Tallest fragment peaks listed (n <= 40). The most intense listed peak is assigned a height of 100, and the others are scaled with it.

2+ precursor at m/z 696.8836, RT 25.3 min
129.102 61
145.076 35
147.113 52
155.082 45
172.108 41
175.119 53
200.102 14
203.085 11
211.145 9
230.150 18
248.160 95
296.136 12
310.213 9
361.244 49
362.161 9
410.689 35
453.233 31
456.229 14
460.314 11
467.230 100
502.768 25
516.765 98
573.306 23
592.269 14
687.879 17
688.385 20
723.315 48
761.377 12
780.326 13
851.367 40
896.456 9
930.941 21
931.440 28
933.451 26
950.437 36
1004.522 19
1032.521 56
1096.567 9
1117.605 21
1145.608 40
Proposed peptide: GGREHGEPLVITK (0.99)
Modified residues: none; Calculated monoisotopic mass: 1391.7521 Da; Explained intensity: 64%; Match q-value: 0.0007; Species: Mus musculus; Order taken from the database: G1-E7
Ions assigned:
147.11: y1
248.16: y2
361.24: y3
460.31: y4
723.32: b7
362.16: b7^2
410.69: b8^2
933.45: b9
467.23: b9^2
1032.52: b10
516.77: b10^2
1145.61: b11
573.31: b11^2
129.10: y1-18
230.15: y2-18
1004.52: a10
1117.61: a11
687.88: p-18^2
211.15: int(PL)
310.21: int(PLV)
688.39: p-18^2 iso1

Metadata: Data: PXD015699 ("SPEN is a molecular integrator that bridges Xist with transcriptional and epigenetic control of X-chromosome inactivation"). Organism(s): Mus musculus. The study asks how the Xist-binding protein SPEN mediates gene silencing during X-chromosome loss of activity in mouse embryos and embryonic stem cells. Proteomics after GFP-trap pull-down from nuclear extracts was used to identify protein partners of SPEN's SPOC domain. Sample details: material: nuclear extract; extract: GFP-trap immunoprecipitate. Protease for the digest: trypsin. Measured on Q Exactive HF-X (HCD).